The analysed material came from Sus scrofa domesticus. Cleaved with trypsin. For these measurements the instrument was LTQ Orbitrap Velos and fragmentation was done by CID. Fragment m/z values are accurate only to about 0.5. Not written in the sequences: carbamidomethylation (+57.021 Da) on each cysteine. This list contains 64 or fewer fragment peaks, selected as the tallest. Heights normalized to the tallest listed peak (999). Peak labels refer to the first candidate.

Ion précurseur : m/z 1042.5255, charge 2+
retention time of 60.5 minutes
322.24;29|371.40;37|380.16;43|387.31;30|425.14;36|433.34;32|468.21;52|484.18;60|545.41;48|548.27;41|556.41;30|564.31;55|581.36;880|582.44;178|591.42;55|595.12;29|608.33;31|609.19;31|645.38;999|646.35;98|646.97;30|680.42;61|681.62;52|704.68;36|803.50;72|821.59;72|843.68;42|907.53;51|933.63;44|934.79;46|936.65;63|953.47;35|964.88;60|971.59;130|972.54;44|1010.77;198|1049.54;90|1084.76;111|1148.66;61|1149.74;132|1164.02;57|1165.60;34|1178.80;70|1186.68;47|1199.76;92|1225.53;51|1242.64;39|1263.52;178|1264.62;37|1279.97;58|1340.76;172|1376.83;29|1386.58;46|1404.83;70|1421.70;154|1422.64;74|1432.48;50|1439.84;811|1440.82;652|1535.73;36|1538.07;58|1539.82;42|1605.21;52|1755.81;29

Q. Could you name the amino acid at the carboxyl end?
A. It is arginine (R).

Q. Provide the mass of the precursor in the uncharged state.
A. Using (m/z − 1.00728) × 2, the mass is 2083.036 Da.

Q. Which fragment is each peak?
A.
| m/z | ion |
|---|---|
| 322.24 | y2 +M[Oxidation]R |
| 548.27 | y4 +PE |
| 645.38 | y5 +P |
| 907.53 | y7 +YV |
| 1148.66 | y9 +IQ |
| 1263.52 | y10 +D |
| 1376.83 | y11 +L |
| 1539.82 | y12 +Y |
| 1755.81 | y14 +SE |
| 545.41 | b5 |
| 821.59 | b7 +YL |
| 936.65 | b8 +D |
| 1049.54 | b9 +I |
| 1340.76 | b11 +QY |
| 1439.84 | b12 +V |
| 433.34 | y3-H2O |
| 803.50 | b7-H2O |
| 1421.70 | b12-H2O |
| 680.42 | a6 |
| 1149.74 | a10 |
| 646.35 | y5 isotope |
| 1264.62 | y10 isotope |
| 1422.64 | b12-H2O isotope |
| 1440.82 | b12 isotope |

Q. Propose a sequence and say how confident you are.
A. SKLSEYLDIQYVPPEM[Oxidation]R, probability 99%

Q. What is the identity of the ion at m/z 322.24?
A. The peak at m/z 322.24 comes from y2, that is, the last 2 residues (MR), charge 1+.

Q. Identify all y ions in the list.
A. y2, y4, y5, y7, y9, y10, y11, y12 and y14.